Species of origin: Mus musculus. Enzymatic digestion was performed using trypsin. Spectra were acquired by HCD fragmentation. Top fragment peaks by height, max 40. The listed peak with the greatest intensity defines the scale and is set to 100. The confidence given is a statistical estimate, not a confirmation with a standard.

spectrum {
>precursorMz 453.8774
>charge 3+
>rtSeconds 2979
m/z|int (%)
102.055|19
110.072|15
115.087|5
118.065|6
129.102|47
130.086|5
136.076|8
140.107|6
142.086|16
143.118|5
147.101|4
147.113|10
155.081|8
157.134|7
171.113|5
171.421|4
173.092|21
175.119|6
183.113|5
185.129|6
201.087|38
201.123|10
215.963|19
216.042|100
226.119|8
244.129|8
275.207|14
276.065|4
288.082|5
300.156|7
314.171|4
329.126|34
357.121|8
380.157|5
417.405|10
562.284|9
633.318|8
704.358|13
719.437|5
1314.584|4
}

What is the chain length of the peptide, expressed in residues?
The peptide is 12 residues long.

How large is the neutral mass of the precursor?
1358.610 Da, calculated as (m/z − 1.00728) × 3.

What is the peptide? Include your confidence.
Y(ph)LAEVAAGDDKK - 99%

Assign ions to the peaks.
a1 216.042, y1-H2O 129.102, int AE 201.087, a2 329.126, int AE-CO 173.092, imm. E 102.055, y2 275.207, y7 704.358, y1 147.113, y5 562.284, b2 357.121, imm. Y 136.076, y4-H2O++ 244.129, y6 633.318, int LA-CO 157.134, int AEV 300.156, int LA 185.129, int VA 171.113, y1-NH3 130.086, int GDD 288.082, int VA-CO 143.118, int LAE 314.171

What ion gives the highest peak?
The ion a1 gives the peak at m/z 216.042; it corresponds to the first residue (Y), charge 1+, minus CO.

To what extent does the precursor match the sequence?
The theoretical m/z is 453.8779, which gives an error of -1.1 ppm.

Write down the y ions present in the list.
y1, y2, y5, y6 and y7.